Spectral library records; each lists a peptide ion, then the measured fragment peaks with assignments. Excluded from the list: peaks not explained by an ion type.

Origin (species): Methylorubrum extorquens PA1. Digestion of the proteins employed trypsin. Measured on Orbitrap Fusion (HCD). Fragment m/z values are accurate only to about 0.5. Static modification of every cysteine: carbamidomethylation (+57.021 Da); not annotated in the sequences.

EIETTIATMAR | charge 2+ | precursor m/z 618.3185
• m/z=549.25 intensity=100 id=y5+
• m/z=215.14 intensity=83 id=a2+
• m/z=662.39 intensity=83 id=y6+
• m/z=763.41 intensity=43 id=y7+
• m/z=864.60 intensity=43 id=y8+
• m/z=993.55 intensity=39 id=y9+
• m/z=478.20 intensity=37 id=y4+
• m/z=225.05 intensity=29 id=b2-H2O+
• m/z=243.18 intensity=22 id=b2+
• m/z=663.44 intensity=20 id=y6+ isotope
• m/z=550.15 intensity=16 id=y5+ isotope
• m/z=865.71 intensity=16 id=y8+ isotope
• m/z=246.17 intensity=15 id=y2+
• m/z=377.14 intensity=14 id=y3+
• m/z=175.13 intensity=14 id=y1+
• m/z=479.10 intensity=14 id=y4+ isotope
• m/z=994.54 intensity=13 id=y9+ isotope
• m/z=455.21 intensity=12 id=b4-H2O+
• m/z=609.38 intensity=11 id=parent-H2O++
• m/z=531.30 intensity=11 id=y5-H2O+
• m/z=372.12 intensity=10 id=b3+
• m/z=644.40 intensity=10 id=y6-H2O+
• m/z=764.60 intensity=9 id=y7+ isotope
• m/z=158.10 intensity=9 id=y1-NH3+
Posterior probability: 99%

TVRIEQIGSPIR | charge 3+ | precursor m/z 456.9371
• m/z=529.35 intensity=100 id=y5+
• m/z=727.49 intensity=86 id=b6+
• m/z=173.20 intensity=38 id=a2+
• m/z=385.25 intensity=29 id=y3+
• m/z=599.45 intensity=28 id=b5+
• m/z=642.49 intensity=26 id=y6+
• m/z=511.38 intensity=25 id=y5-H2O+
• m/z=175.23 intensity=23 id=y1+
• m/z=472.31 intensity=23 id=y4+
• m/z=530.34 intensity=19 id=y5+ isotope
• m/z=728.51 intensity=19 id=b6+ isotope
• m/z=571.44 intensity=14 id=a5+
• m/z=470.34 intensity=12 id=b4+
• m/z=600.36 intensity=12 id=b5+ isotope
• m/z=585.00 intensity=12 id=y10++
• m/z=634.61 intensity=10 id=y11++
Posterior probability: 99%

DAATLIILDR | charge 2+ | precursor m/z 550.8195
• m/z=516.51 intensity=100 id=y4+
• m/z=629.47 intensity=99 id=y5+
• m/z=187.02 intensity=67 id=b2+
• m/z=742.52 intensity=43 id=y6+
• m/z=843.61 intensity=43 id=y7+
• m/z=175.06 intensity=41 id=y1+
• m/z=341.08 intensity=36 id=b4-H2O+
• m/z=258.10 intensity=25 id=b3+
• m/z=630.40 intensity=24 id=y5+ isotope
• m/z=403.27 intensity=18 id=y3+
• m/z=359.19 intensity=18 id=b4+
• m/z=517.65 intensity=14 id=y4+ isotope
• m/z=541.99 intensity=13 id=parent-H2O++
• m/z=422.27 intensity=13 id=y7++
• m/z=743.68 intensity=10 id=y6+ isotope
• m/z=914.59 intensity=8 id=y8+
• m/z=290.05 intensity=8 id=y2+
• m/z=896.63 intensity=7 id=y8-H2O+
Posterior probability: 99%

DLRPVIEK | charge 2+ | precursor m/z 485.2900
• m/z=427.84 intensity=100 id=y7++
• m/z=823.57 intensity=51 id=b7+
• m/z=147.16 intensity=45 id=y1+
• m/z=581.40 intensity=44 id=b5+
• m/z=694.48 intensity=42 id=b6+
• m/z=129.14 intensity=32 id=y1-H2O+
• m/z=385.19 intensity=20 id=b3+
• m/z=276.02 intensity=19 id=y2+
• m/z=666.47 intensity=18 id=a6+
• m/z=795.46 intensity=14 id=a7+
• m/z=582.41 intensity=13 id=b5+ isotope
• m/z=824.66 intensity=10 id=b7+ isotope
• m/z=476.55 intensity=10 id=parent-H2O++
• m/z=201.18 intensity=9 id=a2+
• m/z=695.50 intensity=9 id=b6+ isotope
• m/z=585.47 intensity=7 id=y5+
• m/z=724.41 intensity=4 id=y6-NH3+
• m/z=389.21 intensity=4 id=y3+
• m/z=229.08 intensity=3 id=b2+
• m/z=677.42 intensity=3 id=b6-NH3+
• m/z=386.12 intensity=2 id=b3+ isotope
Posterior probability: 99%

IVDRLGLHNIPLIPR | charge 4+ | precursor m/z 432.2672
• m/z=595.44 intensity=100 id=y5+
• m/z=453.27 intensity=93 id=b8++
• m/z=509.75 intensity=71 id=b9++
• m/z=175.12 intensity=59 id=y1+
• m/z=272.11 intensity=54 id=y2+
• m/z=566.46 intensity=51 id=b10++
• m/z=298.30 intensity=36 id=y5++
• m/z=415.21 intensity=34 id=y11+++
• m/z=596.43 intensity=33 id=y5+ isotope
• m/z=767.52 intensity=29 id=b7+
• m/z=385.15 intensity=27 id=y3+
• m/z=255.17 intensity=24 id=y2-NH3+
• m/z=185.14 intensity=20 id=a2+
• m/z=498.40 intensity=16 id=y4+
• m/z=768.65 intensity=15 id=b7+ isotope
• m/z=157.13 intensity=15 id=y1-H2O+
• m/z=213.25 intensity=11 id=b2+
• m/z=577.35 intensity=10 id=y5-H2O+
• m/z=615.03 intensity=9 id=b11++
• m/z=290.11 intensity=8 id=b5-H2O++
Posterior probability: 99%